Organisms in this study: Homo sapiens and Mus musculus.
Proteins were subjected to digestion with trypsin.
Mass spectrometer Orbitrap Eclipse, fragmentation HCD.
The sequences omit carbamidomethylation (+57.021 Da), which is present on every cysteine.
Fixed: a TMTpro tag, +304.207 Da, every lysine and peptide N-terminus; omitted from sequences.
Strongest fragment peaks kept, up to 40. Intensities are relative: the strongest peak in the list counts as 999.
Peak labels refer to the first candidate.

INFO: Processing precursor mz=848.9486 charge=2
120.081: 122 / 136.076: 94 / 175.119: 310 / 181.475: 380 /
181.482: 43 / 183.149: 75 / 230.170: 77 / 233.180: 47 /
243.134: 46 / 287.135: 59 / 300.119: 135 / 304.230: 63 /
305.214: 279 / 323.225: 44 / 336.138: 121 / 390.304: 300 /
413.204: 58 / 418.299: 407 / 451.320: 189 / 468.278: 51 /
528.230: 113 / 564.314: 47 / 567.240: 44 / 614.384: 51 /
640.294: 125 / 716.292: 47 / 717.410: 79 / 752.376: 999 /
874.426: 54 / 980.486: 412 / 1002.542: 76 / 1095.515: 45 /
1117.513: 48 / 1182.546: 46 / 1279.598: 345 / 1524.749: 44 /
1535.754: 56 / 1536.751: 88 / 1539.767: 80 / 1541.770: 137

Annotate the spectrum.
120.081 (immonium F); 175.119 (y1); 243.134 (internal-IE); 287.135 (y2-NH3); 300.119 (internal-PSD); 305.214 (cleaved tag); 336.138 (internal-GMF); 390.304 (a1); 413.204 (internal-PSDL); 418.299 (b1); 528.230 (internal-PSDLD); 564.314 (y4); 717.410 (b4); 752.376 (y6); 980.486 (y8); 1002.542 (b7); 1095.515 (y9); 1182.546 (y10); 1279.598 (y11)

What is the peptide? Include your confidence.
LPSDLDGMFIER - firm

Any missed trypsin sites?
No missed cleavages.

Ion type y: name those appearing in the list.
y1, y4, y6, y8, y9, y10 and y11.

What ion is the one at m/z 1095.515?
The ion at m/z 1095.515 is y9, corresponding to the last 9 residues (DLDGMFIER), charge 1+.

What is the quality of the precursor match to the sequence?
The deviation from the calculated m/z of 848.9486 is 0.0 ppm.